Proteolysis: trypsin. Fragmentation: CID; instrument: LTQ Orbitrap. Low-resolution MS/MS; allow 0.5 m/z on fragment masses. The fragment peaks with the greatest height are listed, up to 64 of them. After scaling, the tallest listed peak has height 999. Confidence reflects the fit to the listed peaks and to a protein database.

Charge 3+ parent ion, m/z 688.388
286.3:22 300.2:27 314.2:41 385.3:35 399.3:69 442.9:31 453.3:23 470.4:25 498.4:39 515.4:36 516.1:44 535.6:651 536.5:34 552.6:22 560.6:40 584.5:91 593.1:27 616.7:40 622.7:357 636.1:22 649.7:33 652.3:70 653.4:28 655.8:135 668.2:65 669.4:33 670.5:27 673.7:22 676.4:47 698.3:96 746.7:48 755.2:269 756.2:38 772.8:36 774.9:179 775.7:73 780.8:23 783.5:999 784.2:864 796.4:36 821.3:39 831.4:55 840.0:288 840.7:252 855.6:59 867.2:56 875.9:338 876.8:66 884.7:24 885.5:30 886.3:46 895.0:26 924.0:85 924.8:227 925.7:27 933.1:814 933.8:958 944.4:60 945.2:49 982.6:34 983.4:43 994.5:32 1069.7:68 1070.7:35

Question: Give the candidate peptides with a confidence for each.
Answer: {"VVDALGNPIDGKGPINATRR": "99%"}

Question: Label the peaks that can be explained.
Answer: 385.3 = b4 | 535.6 = y10^2 | 622.7 = y18^3 | 655.8 = y19^3 | 698.3 = y13^2 | 755.2 = y14^2 | 774.9 = y15-NH3^2 or y15-H2O^2 | 783.5 = y15^2 | 840.0 = y16^2 | 875.9 = y17^2 | 924.0 = y18-H2O^2 | 933.1 = y18^2 | 982.6 = y19^2 | 1069.7 = y10 | 1070.7 = y10 M+1

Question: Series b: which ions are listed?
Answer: b4.